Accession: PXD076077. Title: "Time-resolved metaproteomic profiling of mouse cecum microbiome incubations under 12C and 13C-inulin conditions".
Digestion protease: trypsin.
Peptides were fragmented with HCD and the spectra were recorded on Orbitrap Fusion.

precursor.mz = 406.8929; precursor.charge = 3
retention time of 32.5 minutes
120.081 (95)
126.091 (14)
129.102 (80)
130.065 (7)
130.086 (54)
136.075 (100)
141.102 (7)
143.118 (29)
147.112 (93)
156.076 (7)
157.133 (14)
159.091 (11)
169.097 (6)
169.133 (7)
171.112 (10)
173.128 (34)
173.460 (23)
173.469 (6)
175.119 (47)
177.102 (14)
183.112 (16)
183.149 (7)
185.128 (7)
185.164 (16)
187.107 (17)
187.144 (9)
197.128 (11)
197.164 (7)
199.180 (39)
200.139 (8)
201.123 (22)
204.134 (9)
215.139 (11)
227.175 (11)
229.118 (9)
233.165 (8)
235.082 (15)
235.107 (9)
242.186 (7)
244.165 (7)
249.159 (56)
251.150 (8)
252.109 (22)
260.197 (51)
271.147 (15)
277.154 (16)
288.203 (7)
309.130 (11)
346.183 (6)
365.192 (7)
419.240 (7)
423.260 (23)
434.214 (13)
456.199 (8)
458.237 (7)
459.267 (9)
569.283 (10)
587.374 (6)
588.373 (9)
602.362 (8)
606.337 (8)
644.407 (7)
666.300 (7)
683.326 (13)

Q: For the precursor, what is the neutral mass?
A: Computed: 1217.657 Da. Method: (m/z − 1.00728) × 3.

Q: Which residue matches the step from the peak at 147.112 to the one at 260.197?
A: gap=113.085; residue=leucine or isoleucine (L/I); residue mass=113.084

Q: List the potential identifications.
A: INHGFNLYIK (confidence 99%)

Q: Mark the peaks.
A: 120.081 imm F | 129.102 y1-H2O | 130.086 y1-NH3 | 136.075 imm Y | 147.112 y1 | 200.139 a2 | 242.186 y2-H2O | 260.197 y2 | 309.130 NHG internal | 365.192 b3 | 423.260 y3 | 456.199 NHGF internal | 569.283 b5 | 666.300 b6-NH3 | 683.326 b6

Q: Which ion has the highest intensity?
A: m/z 136.075 is imm Y: the immonium ion of tyrosine.

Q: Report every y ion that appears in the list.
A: y1, y2 and y3.

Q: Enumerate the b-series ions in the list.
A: b3, b5 and b6.

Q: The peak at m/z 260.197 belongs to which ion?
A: Ion y2 is the peak at m/z 260.197: the last 2 residues (IK), charge 1+.